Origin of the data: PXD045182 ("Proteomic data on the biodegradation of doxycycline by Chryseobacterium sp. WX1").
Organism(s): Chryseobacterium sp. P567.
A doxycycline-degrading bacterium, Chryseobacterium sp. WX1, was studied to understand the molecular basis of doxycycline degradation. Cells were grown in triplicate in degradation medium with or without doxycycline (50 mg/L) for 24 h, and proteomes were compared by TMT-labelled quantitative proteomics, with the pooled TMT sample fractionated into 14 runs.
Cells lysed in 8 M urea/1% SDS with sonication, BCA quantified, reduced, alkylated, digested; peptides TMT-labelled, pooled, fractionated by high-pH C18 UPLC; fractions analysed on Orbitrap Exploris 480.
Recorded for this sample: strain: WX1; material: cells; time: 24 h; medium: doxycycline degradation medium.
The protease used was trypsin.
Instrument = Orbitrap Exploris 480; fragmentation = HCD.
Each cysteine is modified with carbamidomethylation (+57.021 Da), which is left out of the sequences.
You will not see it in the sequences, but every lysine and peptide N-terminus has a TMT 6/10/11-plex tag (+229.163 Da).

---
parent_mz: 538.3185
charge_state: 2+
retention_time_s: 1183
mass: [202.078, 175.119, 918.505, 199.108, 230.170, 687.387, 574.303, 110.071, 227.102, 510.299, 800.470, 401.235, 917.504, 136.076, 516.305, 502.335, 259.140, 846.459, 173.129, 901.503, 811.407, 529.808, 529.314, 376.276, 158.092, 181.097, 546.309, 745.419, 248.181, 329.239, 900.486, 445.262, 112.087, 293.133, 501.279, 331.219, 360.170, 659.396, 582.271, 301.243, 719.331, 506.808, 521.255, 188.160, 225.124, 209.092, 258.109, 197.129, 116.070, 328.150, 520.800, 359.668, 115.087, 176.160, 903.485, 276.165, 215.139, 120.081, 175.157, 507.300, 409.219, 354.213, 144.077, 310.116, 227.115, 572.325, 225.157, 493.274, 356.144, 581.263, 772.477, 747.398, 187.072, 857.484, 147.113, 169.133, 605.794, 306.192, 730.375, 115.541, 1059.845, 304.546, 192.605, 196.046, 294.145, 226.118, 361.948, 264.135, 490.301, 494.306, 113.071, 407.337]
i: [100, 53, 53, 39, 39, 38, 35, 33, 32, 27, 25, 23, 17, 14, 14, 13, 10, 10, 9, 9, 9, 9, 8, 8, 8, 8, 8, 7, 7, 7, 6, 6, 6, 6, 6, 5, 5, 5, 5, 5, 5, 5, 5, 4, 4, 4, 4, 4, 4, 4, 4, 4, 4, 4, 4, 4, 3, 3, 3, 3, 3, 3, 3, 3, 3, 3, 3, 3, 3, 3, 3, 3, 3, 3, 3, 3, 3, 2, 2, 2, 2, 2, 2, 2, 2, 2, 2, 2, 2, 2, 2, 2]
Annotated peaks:
m/z 175.119: y1
m/z 230.170: whole tag
m/z 687.387: b4
m/z 574.303: b3
m/z 800.470: b5
m/z 502.335: y4
m/z 259.140: y2-NH3
m/z 529.808: precursor-NH3 2+
m/z 529.314: precursor-H2O 2+
m/z 158.092: y1-NH3
m/z 546.309: a3
m/z 745.419: y6
m/z 445.262: b2
m/z 112.087: immonium R-NH3
m/z 331.219: b1
m/z 659.396: a4
m/z 276.165: y2
m/z 772.477: a5
Sequences that fit: {"TNELLTR": "95%"}
Chemical formula: C43[13C]4H83N12[15N]O15; Theoretical neutral mass: 1074.6236 Da; Mass error: -1.1 ppm; Explained intensity: 32%; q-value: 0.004; Neutral mass: 1074.622 Da; Order taken from the database: none